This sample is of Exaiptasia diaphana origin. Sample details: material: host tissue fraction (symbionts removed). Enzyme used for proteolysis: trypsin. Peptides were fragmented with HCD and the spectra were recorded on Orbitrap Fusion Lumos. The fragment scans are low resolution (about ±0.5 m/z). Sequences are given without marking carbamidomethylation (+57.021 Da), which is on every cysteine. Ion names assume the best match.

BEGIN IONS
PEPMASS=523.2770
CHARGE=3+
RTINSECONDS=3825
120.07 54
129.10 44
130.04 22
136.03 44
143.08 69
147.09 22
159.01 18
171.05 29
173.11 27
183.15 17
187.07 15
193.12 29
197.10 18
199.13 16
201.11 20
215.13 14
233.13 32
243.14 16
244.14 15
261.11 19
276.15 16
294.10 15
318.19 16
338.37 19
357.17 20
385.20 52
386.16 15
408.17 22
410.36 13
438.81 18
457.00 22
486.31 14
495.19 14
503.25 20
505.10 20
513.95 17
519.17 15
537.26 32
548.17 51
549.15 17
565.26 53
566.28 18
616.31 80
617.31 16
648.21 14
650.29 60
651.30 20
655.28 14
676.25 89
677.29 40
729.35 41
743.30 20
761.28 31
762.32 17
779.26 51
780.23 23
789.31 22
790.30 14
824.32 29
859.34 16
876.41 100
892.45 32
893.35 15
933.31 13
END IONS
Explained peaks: 120.07 is immonium F; 129.10 is a1; 136.03 is immonium Y; 147.09 is y1; 193.12 is b3++; 276.15 is y2-H2O; 294.10 is y2; 357.17 is a3; 385.20 is b3; 386.16 is b3 iso1; 408.17 is y3; 519.17 is y4-H2O; 537.26 is y4; 548.17 is b4; 549.15 is b4 iso1; 650.29 is y5; 651.30 is y5 iso1; 676.25 is b5; 677.29 is b5 iso1; 779.26 is y6; 780.23 is y6 iso1; 789.31 is b6; 790.30 is b6 iso1; 892.45 is y7; 893.35 is y7 iso1
Peptide call: RLDYQLELENFK
Certainty: very strong, 99%
Elemental formula: C71H110N18O22 | Calculated monoisotopic mass: 1566.8042 Da | Explained intensity: 45% | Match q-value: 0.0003 | Order taken from the database: R1-D3